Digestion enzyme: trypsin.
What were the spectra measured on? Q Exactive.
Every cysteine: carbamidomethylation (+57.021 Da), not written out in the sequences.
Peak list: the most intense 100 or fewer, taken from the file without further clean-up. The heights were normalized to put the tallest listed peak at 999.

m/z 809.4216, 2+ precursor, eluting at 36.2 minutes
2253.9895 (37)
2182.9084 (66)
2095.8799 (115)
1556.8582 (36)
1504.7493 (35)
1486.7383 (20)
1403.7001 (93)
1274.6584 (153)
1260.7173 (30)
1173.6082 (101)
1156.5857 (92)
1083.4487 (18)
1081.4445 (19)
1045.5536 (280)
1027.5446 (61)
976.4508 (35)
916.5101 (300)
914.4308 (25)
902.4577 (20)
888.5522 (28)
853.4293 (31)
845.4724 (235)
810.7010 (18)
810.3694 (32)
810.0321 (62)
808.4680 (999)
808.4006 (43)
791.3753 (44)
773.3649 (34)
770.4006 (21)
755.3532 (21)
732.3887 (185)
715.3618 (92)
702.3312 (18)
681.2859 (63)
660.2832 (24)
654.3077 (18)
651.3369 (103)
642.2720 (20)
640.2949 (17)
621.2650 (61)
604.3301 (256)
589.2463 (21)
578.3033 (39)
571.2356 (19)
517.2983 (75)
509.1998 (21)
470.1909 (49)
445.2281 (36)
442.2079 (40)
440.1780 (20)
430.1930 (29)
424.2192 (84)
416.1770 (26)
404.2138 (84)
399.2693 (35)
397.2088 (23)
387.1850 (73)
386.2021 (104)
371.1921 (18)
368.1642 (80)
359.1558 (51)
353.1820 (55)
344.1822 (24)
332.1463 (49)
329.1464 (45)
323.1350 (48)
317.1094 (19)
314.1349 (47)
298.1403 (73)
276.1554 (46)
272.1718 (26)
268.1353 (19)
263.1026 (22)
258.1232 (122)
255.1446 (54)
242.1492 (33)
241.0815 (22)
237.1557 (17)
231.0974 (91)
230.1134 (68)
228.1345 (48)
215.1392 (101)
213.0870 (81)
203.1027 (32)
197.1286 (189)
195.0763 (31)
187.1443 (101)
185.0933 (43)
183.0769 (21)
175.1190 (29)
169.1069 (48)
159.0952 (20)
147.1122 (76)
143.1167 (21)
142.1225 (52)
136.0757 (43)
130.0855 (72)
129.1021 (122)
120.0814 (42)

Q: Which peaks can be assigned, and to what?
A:
| m/z | ion |
|---|---|
| 129.1021 | y1-H2O |
| 130.0855 | y1-NH3 |
| 147.1122 | y1 |
| 187.1443 | a2 |
| 197.1286 | b2-H2O |
| 203.1027 | int(TE-CO) |
| 213.0870 | int(TE-H2O) |
| 215.1392 | b2 |
| 230.1134 | int(TQ) |
| 231.0974 | int(TE) |
| 242.1492 | int(LQ) |
| 276.1554 | y2 |
| 314.1349 | int(TET-H2O) |
| 329.1464 | int(QEA) |
| 332.1463 | int(TET) |
| 344.1822 | b3 |
| 353.1820 | int(LQE-H2O) |
| 359.1558 | int(ETQ) |
| 371.1921 | int(LQE) |
| 386.2021 | y3-H2O |
| 387.1850 | y3-NH3 |
| 404.2138 | y3 |
| 430.1930 | int(TQEA) |
| 445.2281 | b4 |
| 517.2983 | y4 |
| 578.3033 | y10-H2O++ |
| 604.3301 | y5 |
| 702.3312 | b6 |
| 715.3618 | y6-NH3 |
| 732.3887 | y6 |
| 755.3532 | b7-H2O |
| 773.3649 | b7 |
| 845.4724 | y7 |
| 916.5101 | y8 |
| 1027.5446 | y9-H2O |
| 1045.5536 | y9 |
| 1156.5857 | y10-NH3 |
| 1173.6082 | y10 |
| 1274.6584 | y11 |
| 1403.7001 | y12 |
| 1486.7383 | y13-H2O |
| 1504.7493 | y13 |

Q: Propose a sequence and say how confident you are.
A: ITETQEALQSLQEK 0.99

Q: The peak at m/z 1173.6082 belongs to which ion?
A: Identity of m/z 1173.6082: y10 - the last 10 residues (QEALQSLQEK), charge 1+.